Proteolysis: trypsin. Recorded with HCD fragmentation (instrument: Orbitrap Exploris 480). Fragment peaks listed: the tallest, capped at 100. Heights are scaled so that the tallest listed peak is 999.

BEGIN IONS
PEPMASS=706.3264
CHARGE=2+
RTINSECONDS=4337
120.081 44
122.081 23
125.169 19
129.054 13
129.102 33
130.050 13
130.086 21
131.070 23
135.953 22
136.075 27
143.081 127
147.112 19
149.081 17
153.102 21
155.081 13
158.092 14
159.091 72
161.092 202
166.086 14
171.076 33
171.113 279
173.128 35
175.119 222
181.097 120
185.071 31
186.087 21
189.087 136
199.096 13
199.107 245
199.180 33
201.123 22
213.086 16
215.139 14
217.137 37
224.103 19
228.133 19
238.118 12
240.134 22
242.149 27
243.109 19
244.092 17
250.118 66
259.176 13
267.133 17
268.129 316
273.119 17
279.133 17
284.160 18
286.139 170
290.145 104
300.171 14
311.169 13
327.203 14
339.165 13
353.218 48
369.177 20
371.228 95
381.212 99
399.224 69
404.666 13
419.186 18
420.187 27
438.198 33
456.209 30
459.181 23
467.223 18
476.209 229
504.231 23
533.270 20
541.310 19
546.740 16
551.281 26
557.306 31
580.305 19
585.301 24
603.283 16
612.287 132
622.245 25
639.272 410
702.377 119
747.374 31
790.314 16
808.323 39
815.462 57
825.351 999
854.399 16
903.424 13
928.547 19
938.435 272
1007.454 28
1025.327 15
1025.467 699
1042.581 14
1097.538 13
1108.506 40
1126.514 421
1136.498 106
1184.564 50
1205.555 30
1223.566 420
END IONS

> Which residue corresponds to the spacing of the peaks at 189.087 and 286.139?
Taking the difference yields 97.052, in agreement with proline (P), residue mass 97.053.

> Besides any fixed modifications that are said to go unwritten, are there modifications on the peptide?
No, none to report.

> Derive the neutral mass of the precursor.
It comes to 1410.638 Da, via (m/z − 1.00728) × 2.

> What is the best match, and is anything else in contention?
STPTSIWYGEDR (confidence 0.99)

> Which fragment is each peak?
175.119 [y1], 290.145 [y2], 419.186 [y3], 476.209 [y4], 639.272 [y5], 825.351 [y6], 938.435 [y7], 1025.467 [y8], 1126.514 [y9], 1223.566 [y10], 612.287 [y10++], 189.087 [b2], 286.139 [b3], 158.092 [y1-NH3], 273.119 [y2-NH3], 459.181 [y4-NH3], 622.245 [y5-NH3], 808.323 [y6-NH3], 404.666 [y6-NH3++], 1007.454 [y8-H2O], 504.231 [y8-H2O++], 1108.506 [y9-H2O], 1205.555 [y10-H2O], 603.283 [y10-H2O++], 171.076 [b2-H2O], 268.129 [b3-H2O], 369.177 [b4-H2O], 456.209 [b5-H2O], 161.092 [a2], 171.113 [TP-CO internal], 173.128 [SI-CO internal], 181.097 [TP-H2O internal], 199.107 [TP internal], 201.123 [SI internal], 300.171 [IW internal], 399.224 [PTSI internal], 585.301 [PTSIW internal], 136.075 [Imm-Y], 159.091 [Imm-W]

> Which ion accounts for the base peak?
It is y6 at m/z 825.351: the last 6 residues (WYGEDR), charge 1+.

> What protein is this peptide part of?
Chlorophyll a-b binding protein, chloroplastic (AXG93_1527s1090, A0A176WAT8), residues 43 to 54 (other genes whose proteins hold it: 5).

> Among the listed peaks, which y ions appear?
y1, y2, y3, y4, y5, y6, y7, y8, y9 and y10.

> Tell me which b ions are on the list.
b2 and b3.